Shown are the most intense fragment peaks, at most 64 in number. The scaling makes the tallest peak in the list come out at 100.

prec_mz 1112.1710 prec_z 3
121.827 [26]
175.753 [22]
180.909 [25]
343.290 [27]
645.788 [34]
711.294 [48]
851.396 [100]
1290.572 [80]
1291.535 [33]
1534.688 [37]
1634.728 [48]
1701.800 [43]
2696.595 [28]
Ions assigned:
y11²⁺: 645.788
b12²⁺: 711.294
y16²⁺: 851.396
y11: 1290.572
b13: 1534.688
y16: 1701.800
Candidate peptides: {"AGESAYHQEFWDLVPGVSAPGSEEEMDQIR": "60%", "none of these": "40%"}
Measured neutral mass: 3333.491 Da

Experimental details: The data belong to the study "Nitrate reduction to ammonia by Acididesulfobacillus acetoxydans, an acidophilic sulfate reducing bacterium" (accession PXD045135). The sample under study is from Acididesulfobacillus acetoxydans. Conditions of this sample: strain: DSM 29876; material: cells; medium: anoxic basal medium with glycerol and yeast extract; time: mid-exponential phase; treatment: nitrate as electron acceptor (20 mM nitrate). Enzyme used for proteolysis: trypsin. Precursors were fragmented using HCD; instrument: Orbitrap Exploris 480.